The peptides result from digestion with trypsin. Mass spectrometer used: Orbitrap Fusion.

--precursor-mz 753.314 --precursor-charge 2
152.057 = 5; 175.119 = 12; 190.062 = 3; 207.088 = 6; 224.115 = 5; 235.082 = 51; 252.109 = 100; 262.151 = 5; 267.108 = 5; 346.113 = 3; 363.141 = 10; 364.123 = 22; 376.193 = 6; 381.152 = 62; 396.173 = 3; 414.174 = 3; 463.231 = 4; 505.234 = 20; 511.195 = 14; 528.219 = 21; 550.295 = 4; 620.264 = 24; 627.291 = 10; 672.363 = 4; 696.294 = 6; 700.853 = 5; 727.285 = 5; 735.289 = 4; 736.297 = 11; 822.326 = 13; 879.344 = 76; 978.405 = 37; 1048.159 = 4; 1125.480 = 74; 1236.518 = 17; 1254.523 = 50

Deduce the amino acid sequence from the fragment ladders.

Precursor: m/z 753.314; charge: 2+; neutral mass: 1504.613 Da.

We read the y series from the C-terminus, starting from water plus a proton (19.018):
y1 175.119: +156.101 = R
y2 262.151: +87.032 = S
y3 376.193: +114.042 = N
y4 505.234: +129.041 = E
y5 620.264: +115.030 = D
y6 735.289: +115.025 = D
y7 822.326: +87.037 = S
y8 879.344: +57.018 = G
y9 978.405: +99.061 = V
y10 1125.480: +147.075 = F
y11 1254.523: +129.043 = E
Interval from the last y ion to the full peptide (MH+): 251.10 = a gap that may be H + N (this step gives no order)

The b ladder begins at 1.007 (a proton) and is read from the N-terminus:
b2 252.109: +251.102 = a gap that may be H + N (this step gives no order)
b3 381.152: +129.043 = E
b4 528.219: +147.067 = F
b5 627.291: +99.072 = V

Result: [gap 251.102]EFVGSDDENSR, incomplete where a mass is shown.

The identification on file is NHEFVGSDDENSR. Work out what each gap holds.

NH accounts for the 251.102 gap (calc. 251.102).
Peptide mass: 1504.618 Da (calculated).

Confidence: 99%
Matched peaks:
m/z 175.119: y1+
m/z 224.115: a2+
m/z 235.082: b2-NH3+
m/z 252.109: b2+
m/z 262.151: y2+
m/z 267.108: internal HE
m/z 363.141: b3-H2O+
m/z 364.123: b3-NH3+
m/z 376.193: y3+
m/z 381.152: b3+
m/z 414.174: internal HEF
m/z 505.234: y4+
m/z 511.195: b4-NH3+
m/z 528.219: b4+
m/z 620.264: y5+
m/z 627.291: b5+
m/z 696.294: y12++
m/z 735.289: y6+
m/z 822.326: y7+
m/z 879.344: y8+
m/z 978.405: y9+
m/z 1125.480: y10+
m/z 1236.518: y11-H2O+
m/z 1254.523: y11+